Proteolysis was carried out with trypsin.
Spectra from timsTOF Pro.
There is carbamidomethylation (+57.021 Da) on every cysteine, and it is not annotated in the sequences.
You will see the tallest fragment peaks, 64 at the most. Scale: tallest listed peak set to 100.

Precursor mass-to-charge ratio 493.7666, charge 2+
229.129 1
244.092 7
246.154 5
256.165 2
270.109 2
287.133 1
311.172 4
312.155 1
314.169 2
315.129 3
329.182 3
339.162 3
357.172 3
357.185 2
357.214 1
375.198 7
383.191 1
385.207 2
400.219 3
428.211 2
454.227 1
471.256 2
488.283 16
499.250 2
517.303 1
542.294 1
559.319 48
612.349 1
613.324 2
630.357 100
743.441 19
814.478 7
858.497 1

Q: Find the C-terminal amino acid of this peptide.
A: The residue is arginine (R).

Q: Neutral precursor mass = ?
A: 985.519 Da [(m/z − 1.00728) × 2].

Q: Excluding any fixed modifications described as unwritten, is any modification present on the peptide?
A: No, there is none to report.

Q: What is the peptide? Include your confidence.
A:
  GDALAALEAR (high)

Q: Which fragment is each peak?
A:
ion	m/z
y2	246.154
y3	375.198
y4	488.283
y5	559.319
y6	630.357
y7	743.441
y8	814.478
b3	244.092
b4	357.172
b5	428.211
b6	499.250
y2-NH3	229.129
y3-H2O	357.185
y4-NH3	471.256
y5-NH3	542.294
y6-H2O	612.349
y6-NH3	613.324
b4-H2O	339.162
a4	329.182
a5	400.219
internal-ALA	256.165
internal-ALE	314.169
internal-AALE	385.207

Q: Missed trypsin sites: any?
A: None present.